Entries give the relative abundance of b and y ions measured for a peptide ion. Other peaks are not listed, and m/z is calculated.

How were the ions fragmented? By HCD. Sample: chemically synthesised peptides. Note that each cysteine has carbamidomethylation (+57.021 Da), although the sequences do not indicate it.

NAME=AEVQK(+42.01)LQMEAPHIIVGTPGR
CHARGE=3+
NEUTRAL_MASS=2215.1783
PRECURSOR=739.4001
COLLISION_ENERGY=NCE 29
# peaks
175.119 <500> <y1>;
201.087 <6201> <b2>;
300.155 <2300> <b3>;
329.193 <2200> <y3>;
428.214 <1200> <b4>;
430.241 <400> <y4>;
475.283 <2400> <y9^2+>;
487.262 <3601> <y5>;
523.809 <4199> <y10^2+>;
559.327 <2400> <y11^2+>;
586.331 <3701> <y6>;
598.320 <2300> <b5>;
623.849 <1300> <y12^2+>;
689.369 <6299> <y13^2+>;
699.415 <5400> <y7>;
711.404 <1500> <b6>;
753.398 <5698> <y14^2+>;
809.940 <10000> <y15^2+>;
812.499 <2300> <y8>;
894.993 <6699> <y16^2+>;
959.022 <2200> <y17^2+>;
970.503 <2100> <b8>;
1008.557 <1600> <y18^2+>;
1046.611 <6001> <y10>;
1117.648 <1899> <y11>;
1246.690 <1200> <y12>;
1377.731 <1100> <y13>
//

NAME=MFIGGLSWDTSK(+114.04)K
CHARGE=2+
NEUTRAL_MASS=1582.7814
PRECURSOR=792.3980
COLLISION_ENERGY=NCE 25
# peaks
147.113 <900> <y1>;
279.116 <6802> <b2>;
389.251 <600> <y2>;
392.200 <1899> <b3>;
449.222 <700> <b4>;
476.283 <700> <y3>;
506.243 <1400> <b5>;
577.330 <1100> <y4>;
596.801 <1600> <y10^2+>;
619.327 <1899> <b6>;
653.344 <9502> <y11^2+>;
692.357 <1899> <y5>;
706.359 <800> <b7>;
726.878 <2200> <y12^2+>;
878.437 <3201> <y6>;
892.439 <500> <b8>;
965.469 <7700> <y7>;
1078.553 <1600> <y8>;
1135.574 <3301> <y9>;
1192.596 <10000> <y10>;
1305.680 <3799> <y11>
//